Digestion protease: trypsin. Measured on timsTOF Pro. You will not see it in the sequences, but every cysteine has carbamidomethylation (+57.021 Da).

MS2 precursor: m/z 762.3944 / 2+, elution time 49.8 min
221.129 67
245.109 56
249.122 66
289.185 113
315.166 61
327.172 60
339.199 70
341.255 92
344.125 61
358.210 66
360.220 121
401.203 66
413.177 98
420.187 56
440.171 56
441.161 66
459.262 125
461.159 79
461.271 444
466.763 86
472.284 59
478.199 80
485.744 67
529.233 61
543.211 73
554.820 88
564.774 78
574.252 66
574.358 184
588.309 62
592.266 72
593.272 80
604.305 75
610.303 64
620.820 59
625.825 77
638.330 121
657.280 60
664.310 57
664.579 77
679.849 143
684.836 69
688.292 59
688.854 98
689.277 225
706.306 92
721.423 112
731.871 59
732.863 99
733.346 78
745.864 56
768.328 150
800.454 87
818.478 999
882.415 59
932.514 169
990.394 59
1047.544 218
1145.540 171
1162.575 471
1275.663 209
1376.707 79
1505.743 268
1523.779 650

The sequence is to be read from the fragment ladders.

The precursor appears at m/z 762.3944 with charge 2+; its neutral mass is 1522.774 Da.

y fragments, read from the C-terminus, starting with one water and one proton (19.018):
y? 289.185: +270.167 = a gap, left open
y? 360.220: +71.035 = A
y? 461.271: +101.051 = T
y? 574.358: +113.087 = L/I
y? 721.423: +147.065 = F
y? 818.478: +97.055 = P
y? 932.514: +114.036 = N
y? 1047.544: +115.030 = a gap consistent with D
y? 1162.575: +115.031 = D
y? 1275.663: +113.088 = L/I
y? 1376.707: +101.044 = T
Gap between the last y ion and the whole peptide (MH+): 147.07 = F

b series, N-terminal end first, starting from the mass of a proton (1.007):
b2 249.122: +248.115 = tentatively F + T, order unknown
b? 592.266: +343.144 = a gap, left open
b? 706.306: +114.040 = N

Together the steps give FTLD[115.030 Da]NPFLTA[270.167 Da], with each open stretch written as its mass. L = Leu or Ile.

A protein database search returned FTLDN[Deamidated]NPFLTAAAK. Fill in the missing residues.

The gap of 115.030 is N[Deamidated], calculated 115.027.
The gap of 270.167 is AAK, calculated 270.169.
Calculated mass 1522.767 Da; observed 1522.774 Da.

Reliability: almost certain, 98%
Peak assignments: 221.129 is a2 | 249.122 is b2 | 289.185 is y3 | 315.166 is internal TAAA | 358.210 is internal PFL | 360.220 is y4 | 459.262 is internal PFLT | 461.271 is y5 | 466.763 is y9^2 | 574.252 is b5-18 | 574.358 is y6 | 592.266 is b5 | 638.330 is y12^2 | 679.849 is y13-18^2 | 688.292 is b6-18 | 688.854 is y13^2 | 689.277 is b6-17 | 706.306 is b6 | 721.423 is y7 | 800.454 is y8-18 | 818.478 is y8 | 932.514 is y9 | 1047.544 is y10 | 1145.540 is y11-17 | 1162.575 is y11 | 1275.663 is y12 | 1376.707 is y13 | 1523.779 is parent